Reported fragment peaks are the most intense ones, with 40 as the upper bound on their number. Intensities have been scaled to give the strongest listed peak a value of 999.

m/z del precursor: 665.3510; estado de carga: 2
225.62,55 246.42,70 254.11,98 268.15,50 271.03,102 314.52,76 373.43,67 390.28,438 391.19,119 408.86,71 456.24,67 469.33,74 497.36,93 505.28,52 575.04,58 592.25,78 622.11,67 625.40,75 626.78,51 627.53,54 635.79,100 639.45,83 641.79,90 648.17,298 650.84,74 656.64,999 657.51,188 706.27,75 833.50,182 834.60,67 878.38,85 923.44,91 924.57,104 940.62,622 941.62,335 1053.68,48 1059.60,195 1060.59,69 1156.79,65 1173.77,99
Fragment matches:
ion	m/z
b2-17	254.11
b2	271.03
y3-17	373.43
y3	390.28
y3 iso1	391.19
a4	469.33
b4	497.36
y4	505.28
y5	592.25
b5	625.40
precursor-18^2	656.64
y7	833.50
y7 iso1	834.60
b8-17	923.44
b8	940.62
b8 iso1	941.62
y9	1059.60
y9 iso1	1060.59
y10-17	1156.79
y10	1173.77
Ranked matches:
1) RNPEKLSDSQR: 99%
Modified residues: none; Calculated mass: 1328.6797 Da; Error: +5.8 ppm; Matched intensity: 69%; Bonds covered: 7 of 10; Observed mass: 1328.687 Da; Residues whose order the peaks leave open: P3-E4, S9-R11

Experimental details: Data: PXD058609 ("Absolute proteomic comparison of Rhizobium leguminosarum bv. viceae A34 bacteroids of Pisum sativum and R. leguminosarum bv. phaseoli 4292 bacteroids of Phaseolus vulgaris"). Conditions of this sample: material: root nodule bacteroids. Digestion was done with trypsin. Data were collected with CID fragmentation on LTQ Orbitrap. Fragment masses are of low resolution, good to about 0.5 m/z.